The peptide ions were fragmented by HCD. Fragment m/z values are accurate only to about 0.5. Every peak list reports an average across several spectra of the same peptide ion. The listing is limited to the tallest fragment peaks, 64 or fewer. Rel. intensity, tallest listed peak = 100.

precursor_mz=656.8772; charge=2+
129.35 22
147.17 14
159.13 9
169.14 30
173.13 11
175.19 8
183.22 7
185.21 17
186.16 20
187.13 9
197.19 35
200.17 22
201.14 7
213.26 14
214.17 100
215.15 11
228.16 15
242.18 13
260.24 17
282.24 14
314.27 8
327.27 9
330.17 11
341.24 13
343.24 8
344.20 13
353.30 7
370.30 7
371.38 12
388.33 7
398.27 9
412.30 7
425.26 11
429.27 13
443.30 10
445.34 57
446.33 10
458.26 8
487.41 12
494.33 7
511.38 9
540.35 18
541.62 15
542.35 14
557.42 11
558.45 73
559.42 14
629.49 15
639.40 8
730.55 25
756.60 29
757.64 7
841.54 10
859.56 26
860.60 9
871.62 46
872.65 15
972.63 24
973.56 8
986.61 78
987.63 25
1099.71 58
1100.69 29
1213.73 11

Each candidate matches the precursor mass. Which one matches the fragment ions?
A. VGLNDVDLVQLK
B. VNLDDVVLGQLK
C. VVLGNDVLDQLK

B; VNLDDVVLGQLK. Matched ions (b and y): 5 for A, 13 for B and 5 for C.

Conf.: secure
Identified fragments: 147.17 y1 | 186.16 a2 | 197.19 b2-NH3 | 214.17 b2 | 242.18 y2-H2O | 260.24 y2 | 327.27 b3 | 370.30 y3-H2O | 388.33 y3 | 425.26 b4-NH3 | 445.34 y4 | 446.33 y4 isotope | 540.35 b5-NH3 or y5-H2O | 557.42 b5 | 558.45 y5 | 559.42 y5 isotope | 639.40 b6-NH3 | 756.60 y7 | 757.64 y7 isotope | 871.62 y8 | 872.65 y8 isotope | 986.61 y9 | 987.63 y9 isotope | 1099.71 y10 | 1100.69 y10 isotope | 1213.73 y11